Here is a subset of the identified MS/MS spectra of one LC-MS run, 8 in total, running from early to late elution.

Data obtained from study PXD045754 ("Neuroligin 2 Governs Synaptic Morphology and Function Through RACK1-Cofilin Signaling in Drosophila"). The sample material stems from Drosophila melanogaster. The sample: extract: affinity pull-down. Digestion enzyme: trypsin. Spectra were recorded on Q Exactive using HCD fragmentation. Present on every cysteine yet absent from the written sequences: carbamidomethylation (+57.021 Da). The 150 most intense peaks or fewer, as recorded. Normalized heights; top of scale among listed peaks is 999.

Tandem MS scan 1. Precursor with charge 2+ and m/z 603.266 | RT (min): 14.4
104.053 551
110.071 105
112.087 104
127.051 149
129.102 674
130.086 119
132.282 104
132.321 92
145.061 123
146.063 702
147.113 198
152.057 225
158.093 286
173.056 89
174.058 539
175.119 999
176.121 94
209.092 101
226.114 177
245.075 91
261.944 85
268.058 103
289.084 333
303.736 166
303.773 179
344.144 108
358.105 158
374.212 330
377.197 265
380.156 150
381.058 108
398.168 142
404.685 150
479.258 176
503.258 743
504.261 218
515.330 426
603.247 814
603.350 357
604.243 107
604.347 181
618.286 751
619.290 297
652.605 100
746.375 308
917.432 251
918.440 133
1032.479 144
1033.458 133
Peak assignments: 104.053 immonium M, 112.087 immonium R-17, 145.061 int. DG-28, 146.063 a1, 158.093 y1-17, 173.056 int. DG, 174.058 b1, 175.119 y1, 176.121 y1 iso1, 245.075 int. DE, 289.084 b2, 374.212 y3, 503.258 y4, 504.261 y4 iso1, 618.286 y5, 619.290 y5 iso1, 746.375 y6, 917.432 y8, 918.440 y8 iso1, 1032.479 y9
Leading candidate: [+42.0106]-MDGNKDEAQR - 0.99
PTMs: acetylation on the N-terminus
Elemental formula: C46H76N16O20S
Monoisotopic mass: 1204.5143 Da
Source protein: RH07106p (Dmel\CG3061, Q9VFP0)
Residues: 1-10
Order not shown by the fragments: G3-N4, A8-Q9

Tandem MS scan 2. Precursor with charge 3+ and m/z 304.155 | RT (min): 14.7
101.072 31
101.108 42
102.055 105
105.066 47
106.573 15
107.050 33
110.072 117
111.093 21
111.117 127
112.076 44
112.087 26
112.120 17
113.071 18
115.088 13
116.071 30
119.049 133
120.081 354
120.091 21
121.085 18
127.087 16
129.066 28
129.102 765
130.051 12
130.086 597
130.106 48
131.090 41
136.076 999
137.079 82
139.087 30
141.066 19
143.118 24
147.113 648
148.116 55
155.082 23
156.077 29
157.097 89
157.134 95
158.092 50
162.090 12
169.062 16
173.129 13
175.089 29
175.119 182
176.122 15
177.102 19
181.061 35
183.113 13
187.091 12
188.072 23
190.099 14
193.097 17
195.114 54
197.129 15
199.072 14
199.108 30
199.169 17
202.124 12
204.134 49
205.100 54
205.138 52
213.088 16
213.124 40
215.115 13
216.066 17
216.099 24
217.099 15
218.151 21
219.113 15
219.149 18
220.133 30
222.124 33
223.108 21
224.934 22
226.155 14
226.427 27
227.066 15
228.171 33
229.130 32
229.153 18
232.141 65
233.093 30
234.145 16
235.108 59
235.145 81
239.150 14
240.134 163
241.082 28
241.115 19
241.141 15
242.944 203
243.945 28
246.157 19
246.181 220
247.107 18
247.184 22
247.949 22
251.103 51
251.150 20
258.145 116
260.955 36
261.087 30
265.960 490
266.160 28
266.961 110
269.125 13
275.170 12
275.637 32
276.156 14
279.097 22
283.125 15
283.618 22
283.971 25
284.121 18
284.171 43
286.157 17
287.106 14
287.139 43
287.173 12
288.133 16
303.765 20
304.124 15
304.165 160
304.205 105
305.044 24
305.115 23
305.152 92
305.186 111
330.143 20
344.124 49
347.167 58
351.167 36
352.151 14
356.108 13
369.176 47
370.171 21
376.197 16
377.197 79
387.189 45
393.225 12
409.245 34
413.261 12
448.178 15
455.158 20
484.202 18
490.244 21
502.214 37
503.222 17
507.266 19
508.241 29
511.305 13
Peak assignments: 101.108 a1, 102.055 immonium E, 129.102 y1-18, 130.086 y1-17, 130.106 y1-18 iso1, 131.090 y1-17 iso1, 136.076 immonium Y, 137.079 immonium Y iso1, 147.113 y1, 148.116 y1 iso1, 228.171 y2-18, 229.153 y2-17, 240.134 b2-18, 241.141 b2-18 iso1, 246.181 y2, 247.184 y2 iso1, 258.145 b2, 369.176 b3-18, 387.189 b3, 409.245 y3, 484.202 b4-18, 502.214 b4, 503.222 b4 iso1
Leading candidate: KEEDYVK - 0.95
PTMs: none
Elemental formula: C40H63N9O15
Monoisotopic mass: 909.4444 Da
Source protein: Trehalose 6-phosphate phosphatase (Tppl, Q9VM18)
Residues: 12-18
Order not shown by the fragments: K1-E2

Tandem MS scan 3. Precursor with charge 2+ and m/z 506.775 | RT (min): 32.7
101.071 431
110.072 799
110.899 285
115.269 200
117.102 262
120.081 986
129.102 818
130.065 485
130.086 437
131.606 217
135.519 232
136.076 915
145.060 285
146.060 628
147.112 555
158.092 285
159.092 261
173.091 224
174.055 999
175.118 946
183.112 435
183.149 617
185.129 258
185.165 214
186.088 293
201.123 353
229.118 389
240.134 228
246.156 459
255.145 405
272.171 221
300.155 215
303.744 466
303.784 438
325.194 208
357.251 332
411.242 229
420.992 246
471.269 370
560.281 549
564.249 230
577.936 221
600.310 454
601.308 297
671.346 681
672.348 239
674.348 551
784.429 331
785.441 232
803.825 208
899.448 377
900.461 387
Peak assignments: 101.071 immonium Q, 158.092 y1-17, 175.118 y1, 201.123 a2, 229.118 b2, 255.145 y2-17, 272.171 y2, 300.155 int. DLA, 471.269 y4, 600.310 y5, 601.308 y5 iso1, 671.346 y6, 672.348 y6 iso1, 784.429 y7, 899.448 y8
Leading candidate: IDLAEAQPR - 0.99
PTMs: none
Elemental formula: C43H73N13O15
Monoisotopic mass: 1011.5349 Da
Source protein: Tyrosine--tRNA ligase (TyrRS, Q9VV60)
Residues: 391-399
Order not shown by the fragments: A6-Q7

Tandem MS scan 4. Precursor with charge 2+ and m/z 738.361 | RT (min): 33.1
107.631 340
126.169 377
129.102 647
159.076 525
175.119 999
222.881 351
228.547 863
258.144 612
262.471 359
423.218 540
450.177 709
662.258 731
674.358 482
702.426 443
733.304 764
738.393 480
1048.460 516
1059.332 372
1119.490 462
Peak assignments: 159.076 b2, 175.119 y1, 258.144 b3, 450.177 y3, 662.258 y5, 733.304 y6, 1048.460 y9
Leading candidate: SAVVATTIAPDCDR - 0.99
PTMs: only the fixed ones
Elemental formula: C60H102N18O23S
Monoisotopic mass: 1474.7086 Da
Order not shown by the fragments: S1-A2, V4-A5, T6-I8, P10-D11, C12-D13

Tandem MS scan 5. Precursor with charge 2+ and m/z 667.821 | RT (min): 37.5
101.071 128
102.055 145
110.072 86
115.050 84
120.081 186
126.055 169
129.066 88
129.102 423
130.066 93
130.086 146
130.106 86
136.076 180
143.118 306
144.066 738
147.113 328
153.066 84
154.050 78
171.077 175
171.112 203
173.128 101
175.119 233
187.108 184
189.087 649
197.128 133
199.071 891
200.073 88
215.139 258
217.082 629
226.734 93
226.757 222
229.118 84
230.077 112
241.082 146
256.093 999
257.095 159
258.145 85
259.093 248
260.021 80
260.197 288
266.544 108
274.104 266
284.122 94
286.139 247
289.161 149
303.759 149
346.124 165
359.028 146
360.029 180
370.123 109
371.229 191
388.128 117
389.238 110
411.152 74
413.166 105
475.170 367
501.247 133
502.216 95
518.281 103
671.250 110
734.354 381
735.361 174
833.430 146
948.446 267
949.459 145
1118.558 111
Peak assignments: 102.055 immonium E, 129.102 y1-18, 130.086 y1-17, 130.106 y1-18 iso1, 143.118 int. GL-28, 147.113 y1, 171.112 int. GL, 187.108 int. VS, 189.087 a2, 199.071 b2-18, 200.073 b2-18 iso1, 217.082 b2, 229.118 int. LD, 241.082 int. EE-18, 256.093 b3-18, 257.095 b3-18 iso1, 259.093 int. EE, 260.197 y2, 274.104 b3, 286.139 int. GLD, 346.124 int. SEE, 371.229 y3-18, 389.238 y3, 475.170 int. SEEE, 502.216 b5, 518.281 y4, 734.354 y6, 735.361 y6 iso1, 833.430 y7, 948.446 y8, 1118.558 y10
Leading candidate: DTGLDVSEEEIK - 0.99
PTMs: none
Elemental formula: C55H91N13O25
Monoisotopic mass: 1333.6249 Da
Order not shown by the fragments: D1-T2, S7-E8

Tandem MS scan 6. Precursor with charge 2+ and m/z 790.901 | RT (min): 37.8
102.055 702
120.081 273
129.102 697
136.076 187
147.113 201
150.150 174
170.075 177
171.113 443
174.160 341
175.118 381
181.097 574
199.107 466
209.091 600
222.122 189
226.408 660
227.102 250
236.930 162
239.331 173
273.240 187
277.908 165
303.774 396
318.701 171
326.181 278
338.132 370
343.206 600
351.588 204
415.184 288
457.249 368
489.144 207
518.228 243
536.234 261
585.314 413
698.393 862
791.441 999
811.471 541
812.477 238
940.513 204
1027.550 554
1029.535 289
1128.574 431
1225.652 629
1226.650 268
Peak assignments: 102.055 a1, 175.118 y1, 199.107 a2, 209.091 b2-18, 227.102 b2, 326.181 y3-17, 338.132 b3-18, 343.206 y3, 415.184 int. EPTS, 457.249 y4, 536.234 b5-18, 585.314 y5, 698.393 y6, 811.471 y7, 812.477 y7 iso1, 940.513 y8, 1027.550 y9, 1225.652 y11, 1226.650 y11 iso1
Leading candidate: EPEPTSEILQNPAR - 0.99
PTMs: none
Elemental formula: C67H109N19O25
Monoisotopic mass: 1579.7842 Da
Source protein: 26S proteasome non-ATPase regulatory subunit 1 (Rpn2, Q9V3P6)
Residues: 937-950
Order not shown by the fragments: E1-P2, P4-T5, P12-A13

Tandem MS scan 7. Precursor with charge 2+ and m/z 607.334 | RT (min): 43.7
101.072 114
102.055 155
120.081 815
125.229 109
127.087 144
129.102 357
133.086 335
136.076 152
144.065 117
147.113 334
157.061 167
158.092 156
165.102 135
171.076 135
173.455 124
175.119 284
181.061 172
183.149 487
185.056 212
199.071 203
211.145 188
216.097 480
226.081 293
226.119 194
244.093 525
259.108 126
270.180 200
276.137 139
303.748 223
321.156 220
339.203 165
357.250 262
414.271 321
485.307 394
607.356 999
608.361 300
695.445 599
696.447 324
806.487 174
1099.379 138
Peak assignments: 101.072 immonium Q, 102.055 immonium E, 120.081 immonium F, 129.102 y1-18, 147.113 y1, 183.149 int. PI-28, 211.145 int. PI, 216.097 a2, 226.081 b2-18, 226.119 int. QP, 244.093 b2, 276.137 int. FQ, 339.203 int. QPI, 357.250 y3, 414.271 y4, 485.307 y5, 695.445 y7, 696.447 y7 iso1
Leading candidate: NEFQPIAGPIK - 0.99
PTMs: none
Elemental formula: C56H88N14O16
Monoisotopic mass: 1212.6503 Da
Order not shown by the fragments: N1-E2, F3-Q4, P5-I6, P9-I10

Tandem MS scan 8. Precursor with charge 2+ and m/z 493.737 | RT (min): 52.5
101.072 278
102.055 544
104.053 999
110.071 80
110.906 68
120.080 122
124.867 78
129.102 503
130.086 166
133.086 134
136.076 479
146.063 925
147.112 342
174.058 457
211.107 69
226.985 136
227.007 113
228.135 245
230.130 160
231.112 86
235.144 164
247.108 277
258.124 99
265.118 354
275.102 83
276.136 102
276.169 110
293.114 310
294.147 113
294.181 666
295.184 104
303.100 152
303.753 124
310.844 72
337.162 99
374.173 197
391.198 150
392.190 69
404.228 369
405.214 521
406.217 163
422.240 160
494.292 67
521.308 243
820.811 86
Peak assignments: 101.072 immonium Q, 102.055 immonium E, 104.053 immonium M, 120.080 immonium F, 129.102 y1-18, 130.086 y1-17, 136.076 immonium Y, 146.063 a1, 147.112 y1, 174.058 b1, 228.135 int. VQ, 265.118 int. EY-28, 275.102 int. EY-18, 276.136 int. QF, 276.169 y2-18, 293.114 int. EY, 294.181 y2, 295.184 y2 iso1, 303.100 b2, 391.198 int. YVQ, 404.228 y3-18, 405.214 y3-17, 406.217 y3-17 iso1, 422.240 y3, 521.308 y4
Leading candidate: [+42.0106]-MEYVQFK - 0.99
PTMs: acetylation on the N-terminus
Elemental formula: C46H67N9O13S
Monoisotopic mass: 985.4579 Da
Source protein: HL08110p (Zasp66, Q9VSN2)
Residues: 1-7
Order not shown by the fragments: none